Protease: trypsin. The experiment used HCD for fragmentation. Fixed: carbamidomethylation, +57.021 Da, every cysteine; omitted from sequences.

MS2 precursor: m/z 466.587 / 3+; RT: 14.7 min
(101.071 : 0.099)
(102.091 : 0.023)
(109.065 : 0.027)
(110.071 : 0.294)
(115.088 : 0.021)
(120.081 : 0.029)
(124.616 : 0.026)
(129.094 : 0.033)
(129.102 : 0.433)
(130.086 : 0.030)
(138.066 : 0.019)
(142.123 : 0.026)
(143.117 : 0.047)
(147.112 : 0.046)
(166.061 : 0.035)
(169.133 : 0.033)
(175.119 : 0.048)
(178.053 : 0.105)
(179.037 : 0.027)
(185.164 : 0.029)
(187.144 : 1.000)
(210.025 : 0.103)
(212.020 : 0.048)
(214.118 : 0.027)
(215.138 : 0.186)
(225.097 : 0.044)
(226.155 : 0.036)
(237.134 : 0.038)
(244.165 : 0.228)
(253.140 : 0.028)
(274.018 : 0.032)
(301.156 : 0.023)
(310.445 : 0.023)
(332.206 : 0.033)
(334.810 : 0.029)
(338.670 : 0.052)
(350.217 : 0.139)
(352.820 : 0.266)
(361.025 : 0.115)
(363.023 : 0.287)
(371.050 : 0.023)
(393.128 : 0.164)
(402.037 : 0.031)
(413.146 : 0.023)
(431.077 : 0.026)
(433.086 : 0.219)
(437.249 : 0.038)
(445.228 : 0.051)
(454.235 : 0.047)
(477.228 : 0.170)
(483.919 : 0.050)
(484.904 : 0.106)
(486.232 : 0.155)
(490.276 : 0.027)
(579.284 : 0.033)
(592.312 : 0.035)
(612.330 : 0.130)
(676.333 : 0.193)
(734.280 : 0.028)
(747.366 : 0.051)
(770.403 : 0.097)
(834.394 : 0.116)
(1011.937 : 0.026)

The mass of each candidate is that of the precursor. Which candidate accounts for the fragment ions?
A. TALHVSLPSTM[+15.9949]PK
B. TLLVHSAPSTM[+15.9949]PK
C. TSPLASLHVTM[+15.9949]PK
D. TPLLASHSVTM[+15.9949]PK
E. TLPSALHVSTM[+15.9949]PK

The peptide is TLLVHSAPSTM[+15.9949]PK (B). How many b and y ions does each candidate match? 5 for A, 10 for B, 2 for C, 2 for D and 5 for E.

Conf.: 99%
Marked peaks: H immonium (110.071) | y_1-H2O (129.102) | y_1-NH3 (130.086) | y_1 (147.112) | a_2 (187.144) | b_2 (215.138) | internal HS (225.097) | y_2-H2O (226.155) | internal VH (237.134) | y_2 (244.165) | y_6(2+) (338.670) | internal LVH (350.217) | internal LVHS (437.249) | y_9-CH4SO(2+) (454.235) | y_9-H2O(2+) (477.228) | y_9(2+) (486.232) | y_5 (579.284) | y_11(2+) (592.312) | y_6-CH4SO (612.330) | y_6 (676.333) | y_7 (747.366) | y_8-CH4SO (770.403) | y_8 (834.394)